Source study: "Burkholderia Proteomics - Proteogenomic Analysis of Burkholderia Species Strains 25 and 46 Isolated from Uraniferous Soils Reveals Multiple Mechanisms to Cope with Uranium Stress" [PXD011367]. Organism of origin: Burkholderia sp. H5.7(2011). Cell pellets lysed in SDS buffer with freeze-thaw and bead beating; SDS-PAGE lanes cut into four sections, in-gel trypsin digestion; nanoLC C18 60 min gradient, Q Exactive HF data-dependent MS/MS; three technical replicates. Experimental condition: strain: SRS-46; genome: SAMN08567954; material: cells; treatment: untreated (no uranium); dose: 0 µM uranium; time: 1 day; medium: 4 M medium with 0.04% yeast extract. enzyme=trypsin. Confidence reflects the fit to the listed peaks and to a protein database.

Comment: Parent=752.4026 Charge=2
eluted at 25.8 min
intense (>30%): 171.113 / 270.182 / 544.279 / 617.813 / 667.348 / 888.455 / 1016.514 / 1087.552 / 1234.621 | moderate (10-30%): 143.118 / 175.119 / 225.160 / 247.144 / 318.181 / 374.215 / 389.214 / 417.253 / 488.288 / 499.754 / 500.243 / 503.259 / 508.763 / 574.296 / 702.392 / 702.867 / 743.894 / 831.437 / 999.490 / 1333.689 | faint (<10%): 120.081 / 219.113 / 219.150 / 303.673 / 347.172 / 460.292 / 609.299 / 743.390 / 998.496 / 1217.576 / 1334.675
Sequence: VAVFAQGEKAEQAR [confident, 99%]
Mods: none; Molecular formula: C65H106N20O21; Precursor mass error: +4.3 ppm; Explained intensity: 94%; Backbone bonds with an ion: 12 of 13; Residues the ladder does not order: Q12-A13
Fragment annotation: immonium F 120.08, a2 143.12, b2 171.11, y1 175.12, int. FA 219.11, int. VF-CO 219.15, int. VF 247.14, b3 270.18, int. AVF 318.18, int. FAQ 347.17, y3 374.22, b4 417.25, a5 460.29, b5 488.29, y9-H2O 2+ 499.75, y9-NH3 2+ 500.24, y4 503.26, y9 2+ 508.76, y10 2+ 544.28, y5 574.30, y11-NH3 2+ 609.30, y11 2+ 617.81, y12 2+ 667.35, y6 702.39, y13 2+ 702.87, prec-H2O 2+ 743.39, prec-NH3 2+ 743.89, y7 831.44, y8 888.46, y9-H2O 998.50, y9-NH3 999.49, y9 1016.51, y10 1087.55, y11 1234.62, y12 1333.69